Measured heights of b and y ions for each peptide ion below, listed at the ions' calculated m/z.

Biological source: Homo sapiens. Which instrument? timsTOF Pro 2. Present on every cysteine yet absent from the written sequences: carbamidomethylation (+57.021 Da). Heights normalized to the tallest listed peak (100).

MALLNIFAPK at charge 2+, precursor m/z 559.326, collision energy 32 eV
	244.166, int 82 (y2)
	315.203, int 72 (y3)
	462.271, int 90 (y4)
	575.355, int 72 (y5)
	689.398, int 100 (y6)
	802.482, int 57 (y7)
	803.448, int 35 (b7)
	915.566, int 78 (y8)
	986.603, int 91 (y9)

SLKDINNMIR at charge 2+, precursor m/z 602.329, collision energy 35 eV
	419.243, int 52 (y3)
	444.245, int 38 (b4)
	533.286, int 100 (y4)
	557.329, int 67 (b5)
	647.329, int 35 (y5)
	671.372, int 35 (b6)
	760.413, int 27 (y6)
	875.440, int 44 (y7)
	1003.535, int 30 (y8)

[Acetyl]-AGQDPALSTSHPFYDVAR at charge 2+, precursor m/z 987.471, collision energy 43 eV
	414.162, int 100 (b4)
	511.215, int 77 (b5)
	582.252, int 66 (b6)
	623.315, int 52 (y5)
	695.336, int 41 (b7)
	867.436, int 48 (y7)
	1004.495, int 59 (y8)
	1091.527, int 50 (y9)
	1560.781, int 8 (y14)

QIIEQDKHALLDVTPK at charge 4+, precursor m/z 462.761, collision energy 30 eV
	244.166, int 3 (y2)
	345.213, int 32 (y3)
	444.282, int 29 (y4)
	484.277, int 62 (b4)
	497.290, int 56 (y9++)
	559.309, int 18 (y5)
	672.393, int 46 (y6)
	727.362, int 100 (b6)
	785.477, int 56 (y7)
	856.514, int 23 (y8)
	993.573, int 33 (y9)
	1121.668, int 18 (y10)

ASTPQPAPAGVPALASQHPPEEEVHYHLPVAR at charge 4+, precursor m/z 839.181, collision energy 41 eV
	260.124, int 100 (b3)
	442.277, int 68 (y4)
	485.235, int 83 (b5)
	555.361, int 77 (y5)
	788.399, int 96 (y13++)
	855.484, int 36 (y7)
	992.542, int 50 (y8)
	1013.000, int 43 (y17++)
	1048.519, int 68 (y18++)
	1189.106, int 70 (y21++)

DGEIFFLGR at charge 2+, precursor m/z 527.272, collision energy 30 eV
	345.224, int 63 (y3)
	492.293, int 79 (y4)
	562.251, int 62 (b5)
	639.361, int 54 (y5)
	752.445, int 100 (y6)

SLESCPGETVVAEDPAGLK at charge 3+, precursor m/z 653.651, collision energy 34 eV
	201.123, int 48 (b2)
	400.711, int 68 (y8++)
	485.308, int 94 (y5)
	577.229, int 29 (b5)
	600.335, int 38 (y6)
	691.862, int 79 (y14++)
	729.378, int 36 (y7)
	771.877, int 79 (y15++)
	800.415, int 100 (y8)
	860.345, int 68 (b8)
	899.483, int 58 (y9)

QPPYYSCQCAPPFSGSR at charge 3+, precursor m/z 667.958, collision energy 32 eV
	319.172, int 8 (y3)
	323.171, int 14 (b3)
	325.666, int 21 (y6++)
	374.193, int 24 (y7++)
	406.204, int 13 (y4)
	409.711, int 17 (y8++)
	486.235, int 19 (b4)
	553.273, int 22 (y5)
	649.298, int 7 (b5)
	650.326, int 45 (y6)
	736.330, int 15 (b6)
	747.378, int 100 (y7)
	818.416, int 19 (y8)
	896.361, int 13 (b7)
	937.403, int 14 (y16++)
	978.446, int 12 (y9)
	1024.419, int 13 (b8)
	1106.505, int 8 (y10)
	1184.450, int 11 (b9)
	1255.487, int 12 (b10)
	1266.535, int 7 (y11)

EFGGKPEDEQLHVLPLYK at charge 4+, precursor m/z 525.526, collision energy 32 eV
	310.176, int 88 (y2)
	520.313, int 56 (y4)
	633.397, int 60 (y5)
	677.872, int 38 (y11++)
	732.465, int 100 (y6)
	790.920, int 63 (y13++)
	869.524, int 20 (y7)
	1354.737, int 24 (y11)

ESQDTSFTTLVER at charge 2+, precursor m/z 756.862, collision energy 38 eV
	345.140, int 30 (b3)
	403.230, int 21 (y3)
	516.314, int 46 (y4)
	561.215, int 24 (b5)
	617.362, int 38 (y5)
	648.247, int 31 (b6)
	718.409, int 100 (y6)
	865.478, int 53 (y7)
	952.510, int 67 (y8)
	1053.557, int 39 (y9)
	1110.495, int 21 (b10)
	1168.584, int 26 (y10)

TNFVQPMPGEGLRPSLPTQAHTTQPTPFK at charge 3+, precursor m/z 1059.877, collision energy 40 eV
	363.166, int 49 (b3)
	462.235, int 60 (b4)
	590.293, int 77 (b5)
	687.346, int 31 (b6)
	818.387, int 34 (b7)
	1061.541, int 100 (b20++)
	1294.668, int 31 (y24++)
	1358.697, int 44 (y25++)

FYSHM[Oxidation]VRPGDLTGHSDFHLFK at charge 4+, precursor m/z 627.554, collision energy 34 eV
	294.181, int 100 (y2)
	407.265, int 57 (y3)
	535.230, int 53 (b4)
	544.324, int 40 (y4)
	660.314, int 48 (b11++)
	691.393, int 10 (y5)
	739.348, int 54 (b13++)
	893.452, int 16 (y7)
	908.907, int 54 (b16++)
	1091.509, int 37 (b9)
	1420.668, int 39 (b12)

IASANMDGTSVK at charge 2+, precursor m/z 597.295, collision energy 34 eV
	491.282, int 45 (y5)
	588.281, int 100 (b6)
	606.309, int 74 (y6)
	703.308, int 79 (b7)
	737.350, int 75 (y7)
	851.393, int 11 (y8)
	922.430, int 47 (y9)
	948.409, int 30 (b10)
	1009.462, int 63 (y10)
	1047.478, int 41 (b11)
	1080.499, int 29 (y11)